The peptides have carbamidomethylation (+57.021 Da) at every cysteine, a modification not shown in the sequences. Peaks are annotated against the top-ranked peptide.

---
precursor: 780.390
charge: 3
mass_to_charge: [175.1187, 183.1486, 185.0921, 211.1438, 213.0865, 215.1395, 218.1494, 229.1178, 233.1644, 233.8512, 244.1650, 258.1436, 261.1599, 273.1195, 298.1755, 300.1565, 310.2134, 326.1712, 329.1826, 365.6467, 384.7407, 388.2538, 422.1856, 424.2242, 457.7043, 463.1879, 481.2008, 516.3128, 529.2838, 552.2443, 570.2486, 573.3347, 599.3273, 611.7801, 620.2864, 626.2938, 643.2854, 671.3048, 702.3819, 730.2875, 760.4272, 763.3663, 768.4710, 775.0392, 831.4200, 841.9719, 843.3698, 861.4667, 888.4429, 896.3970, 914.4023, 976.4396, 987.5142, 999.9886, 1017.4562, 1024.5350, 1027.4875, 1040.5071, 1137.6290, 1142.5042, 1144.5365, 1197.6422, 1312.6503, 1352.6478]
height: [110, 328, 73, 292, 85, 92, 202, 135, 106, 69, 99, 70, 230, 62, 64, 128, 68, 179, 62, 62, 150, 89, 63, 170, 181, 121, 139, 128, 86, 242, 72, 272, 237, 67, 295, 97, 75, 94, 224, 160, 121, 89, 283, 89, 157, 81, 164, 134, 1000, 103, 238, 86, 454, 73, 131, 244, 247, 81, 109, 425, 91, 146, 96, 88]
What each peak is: {"int PL-CO": 183.1486, "int DP-CO": 185.0921, "int PL": 211.1438, "int DP": 213.0865, "y2": 218.1494, "int ID": 229.1178, "int GSQ": 273.1195, "int AID": 300.1565, "int PLV": 310.2134, "int IDP": 326.1712, "y4": 388.2538, "b5-H2O": 481.2008, "y6": 516.3128, "b6-H2O": 552.2443, "b6": 570.2486, "y7": 573.3347, "y13^2+": 599.3273, "y8": 702.3819, "b7": 730.2875, "y9": 831.4200, "b8": 843.3698, "y10": 888.4429, "b9-H2O": 896.3970, "b9": 914.4023, "y11": 987.5142, "b10": 1027.4875, "b11": 1142.5042, "y13": 1197.6422, "b13": 1352.6478}
Plausible peptides:
- EPGSQACLAIDPLVGEEGGAAVAK 95%
Share of listed intensity explained: 60%
Bonds covered: 14 of 23
Protein match: Interleukin-17 receptor A (IL17RA, Q96F46)
Position in protein: 626-649
Neutral mass: 2338.148 Da
Order taken from the database: E1-A6, P12-L13, G19-A20, A21-V22, A23-K24

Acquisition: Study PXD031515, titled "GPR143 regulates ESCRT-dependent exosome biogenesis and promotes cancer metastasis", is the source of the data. The biological source of the sample is Homo sapiens. Instrument: Q Exactive.